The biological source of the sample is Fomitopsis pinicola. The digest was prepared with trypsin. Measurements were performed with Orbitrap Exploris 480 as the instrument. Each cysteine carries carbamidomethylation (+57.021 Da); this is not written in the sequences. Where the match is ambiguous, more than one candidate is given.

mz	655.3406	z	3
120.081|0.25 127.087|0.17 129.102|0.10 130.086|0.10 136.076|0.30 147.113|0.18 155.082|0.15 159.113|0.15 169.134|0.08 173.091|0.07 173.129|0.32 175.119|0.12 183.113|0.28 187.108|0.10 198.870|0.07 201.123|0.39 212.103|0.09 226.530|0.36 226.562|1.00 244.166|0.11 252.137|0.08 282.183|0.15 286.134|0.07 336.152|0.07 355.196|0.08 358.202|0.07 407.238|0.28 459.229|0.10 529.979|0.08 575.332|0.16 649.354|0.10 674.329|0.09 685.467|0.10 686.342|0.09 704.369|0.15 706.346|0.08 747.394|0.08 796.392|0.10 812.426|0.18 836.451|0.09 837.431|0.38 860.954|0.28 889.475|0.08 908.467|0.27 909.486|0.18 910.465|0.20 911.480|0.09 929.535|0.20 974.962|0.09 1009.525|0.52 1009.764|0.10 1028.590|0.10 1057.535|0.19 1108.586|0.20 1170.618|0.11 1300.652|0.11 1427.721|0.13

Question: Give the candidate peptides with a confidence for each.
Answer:
#1 VSGPPVQELFYEDLSKR, 99%

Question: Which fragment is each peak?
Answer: y1 at 175.119, y6 at 747.394, y7 at 910.465, y8 at 1057.535, y9 at 1170.618, y11 at 1427.721, y13++ at 812.426, y14++ at 860.954, b2 at 187.108, a2 at 159.113, internal GPP at 252.137, F immonium at 120.081, Y immonium at 136.076
Looks chimeric with: HVAVPAETEVDEVVQIVK, charge 3, m/z 654.69; its peaks: y1 at 147.113, b4 at 407.238, b6 at 575.332, y6 at 685.467, y8 at 929.535